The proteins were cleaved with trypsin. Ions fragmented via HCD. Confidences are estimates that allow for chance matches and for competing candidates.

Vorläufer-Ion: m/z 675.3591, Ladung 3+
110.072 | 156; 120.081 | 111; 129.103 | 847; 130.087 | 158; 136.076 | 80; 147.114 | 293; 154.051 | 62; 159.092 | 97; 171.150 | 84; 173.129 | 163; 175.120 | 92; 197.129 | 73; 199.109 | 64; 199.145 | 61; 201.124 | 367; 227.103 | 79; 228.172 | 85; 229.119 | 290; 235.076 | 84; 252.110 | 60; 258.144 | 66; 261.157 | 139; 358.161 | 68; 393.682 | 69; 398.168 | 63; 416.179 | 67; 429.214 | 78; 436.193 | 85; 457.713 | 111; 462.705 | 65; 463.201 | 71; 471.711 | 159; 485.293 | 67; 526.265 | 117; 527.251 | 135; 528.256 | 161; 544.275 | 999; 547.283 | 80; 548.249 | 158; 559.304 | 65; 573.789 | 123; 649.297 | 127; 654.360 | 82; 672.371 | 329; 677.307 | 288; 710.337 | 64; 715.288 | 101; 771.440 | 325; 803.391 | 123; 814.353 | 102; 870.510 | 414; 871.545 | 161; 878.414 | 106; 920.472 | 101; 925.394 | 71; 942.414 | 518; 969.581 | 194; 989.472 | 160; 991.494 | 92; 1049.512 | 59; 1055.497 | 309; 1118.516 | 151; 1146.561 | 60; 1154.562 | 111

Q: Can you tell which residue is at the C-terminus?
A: K, that is, lysine.

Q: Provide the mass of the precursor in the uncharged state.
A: 2023.055 Da [(m/z − 1.00728) × 3].

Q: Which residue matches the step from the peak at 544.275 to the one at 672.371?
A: It works out to 128.096, which fits lysine (K) (residue mass 128.095).

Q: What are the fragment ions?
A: 110.072 [imm H], 129.103 [y1-H2O], 130.087 [y1-NH3], 147.114 [y1], 171.150 [VV-CO internal], 199.145 [VV internal], 228.172 [VK internal], 235.076 [b2], 252.110 [HN internal], 261.157 [y2], 398.168 [PGEN internal], 429.214 [y4-H2O], 436.193 [b8^2], 462.705 [b9-H2O^2], 463.201 [b9-NH3^2], 471.711 [b9^2], 485.293 [y9^2], 526.265 [y5-H2O], 527.251 [y5-NH3], 528.256 [b10^2], 544.275 [y5], 654.360 [y6-H2O], 672.371 [y6], 715.288 [b6], 771.440 [y7], 814.353 [b7], 870.510 [y8], 878.414 [b9-CH4SO], 925.394 [b9-NH3], 942.414 [b9], 969.581 [y9], 991.494 [b10-CH4SO], 1055.497 [b10], 1154.562 [b11]

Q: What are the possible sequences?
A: SM[+15.9949]TQHNVGALVVVKPGENK (almost certain)

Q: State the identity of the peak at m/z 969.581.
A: For m/z 969.581, the assignment is y9: the last 9 residues (VVVKPGENK), charge 1+.

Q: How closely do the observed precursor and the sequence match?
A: The theoretical value, m/z 675.3580, yields a relative error of +1.7 ppm.

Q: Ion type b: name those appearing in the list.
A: b2, b6, b7, b8, b9, b10 and b11.

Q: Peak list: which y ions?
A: y1, y2, y5, y6, y7, y8 and y9.